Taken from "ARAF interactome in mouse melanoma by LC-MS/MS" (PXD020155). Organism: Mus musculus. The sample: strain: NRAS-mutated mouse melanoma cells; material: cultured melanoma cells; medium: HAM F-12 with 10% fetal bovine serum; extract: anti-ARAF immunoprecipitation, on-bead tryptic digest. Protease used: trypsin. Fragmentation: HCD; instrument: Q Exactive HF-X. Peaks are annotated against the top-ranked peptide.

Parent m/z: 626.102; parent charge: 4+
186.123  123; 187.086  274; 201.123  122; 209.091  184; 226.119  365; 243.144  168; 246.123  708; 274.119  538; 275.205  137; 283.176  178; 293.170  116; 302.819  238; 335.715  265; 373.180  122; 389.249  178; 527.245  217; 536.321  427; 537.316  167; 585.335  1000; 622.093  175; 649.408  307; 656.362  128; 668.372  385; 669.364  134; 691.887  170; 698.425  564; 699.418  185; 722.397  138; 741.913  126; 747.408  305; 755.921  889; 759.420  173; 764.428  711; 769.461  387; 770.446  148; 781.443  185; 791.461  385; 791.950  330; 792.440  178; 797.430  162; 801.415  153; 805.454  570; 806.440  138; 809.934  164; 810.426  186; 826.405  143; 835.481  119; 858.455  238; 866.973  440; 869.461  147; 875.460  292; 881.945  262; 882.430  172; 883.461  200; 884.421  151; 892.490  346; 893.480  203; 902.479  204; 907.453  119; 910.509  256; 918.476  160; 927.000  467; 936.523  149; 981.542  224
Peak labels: -
Possible sequences: no confident match
Neutral mass: 2500.379 Da